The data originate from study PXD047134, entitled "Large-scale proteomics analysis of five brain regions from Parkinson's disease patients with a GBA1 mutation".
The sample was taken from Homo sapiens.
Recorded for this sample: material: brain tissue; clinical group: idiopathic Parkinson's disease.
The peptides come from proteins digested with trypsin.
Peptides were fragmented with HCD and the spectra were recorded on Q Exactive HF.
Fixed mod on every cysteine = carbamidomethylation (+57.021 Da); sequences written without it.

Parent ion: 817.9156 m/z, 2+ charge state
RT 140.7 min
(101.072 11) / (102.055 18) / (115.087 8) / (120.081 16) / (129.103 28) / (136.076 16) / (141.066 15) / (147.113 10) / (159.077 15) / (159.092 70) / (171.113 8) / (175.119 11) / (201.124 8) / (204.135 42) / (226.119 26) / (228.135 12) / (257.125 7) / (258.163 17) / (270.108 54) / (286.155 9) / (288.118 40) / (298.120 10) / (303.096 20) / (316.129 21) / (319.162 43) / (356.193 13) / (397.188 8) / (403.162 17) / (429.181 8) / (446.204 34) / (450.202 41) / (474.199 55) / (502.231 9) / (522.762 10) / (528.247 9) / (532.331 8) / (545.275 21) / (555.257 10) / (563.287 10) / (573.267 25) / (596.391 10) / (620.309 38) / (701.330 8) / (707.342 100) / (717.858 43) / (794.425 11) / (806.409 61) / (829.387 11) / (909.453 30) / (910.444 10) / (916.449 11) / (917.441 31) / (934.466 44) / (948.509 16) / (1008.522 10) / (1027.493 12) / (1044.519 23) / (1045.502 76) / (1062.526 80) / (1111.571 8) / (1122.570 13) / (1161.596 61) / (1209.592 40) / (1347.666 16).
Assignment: ISPQSNVDFDLMLR [0.90]
Modifications: none
Chemical formula: C71H115N19O23S
Theoretical neutral mass: 1633.8134 Da
Precursor error: +2.0 ppm
Explained intensity: 13%
From protein: Methyltransferase-like 26 (METTL26, Q96S19)
Position in protein: 148-161
Organism: Homo sapiens
Annotated peaks:
imm. Q: 101.072
imm. F: 120.081
y1: 175.119
b2: 201.124
y4: 532.331
y12++: 717.858
y6: 794.425
y7: 909.453
y8: 1008.522
y9: 1122.570
y10: 1209.592
Likely co-fragmented peptide: ASEWVQQVSGLMDGK, charge 2, m/z 817.90; its peaks: y1 147.113, b2 159.077, y2 204.135, b3 288.118, y3 319.162, y4 450.202, b4 474.199, y5 563.287, b5 573.267, y6 620.309, b6 701.330, y7 707.342, y8 806.409, b7 829.387, y9 934.466, y10 1062.526, y11 1161.596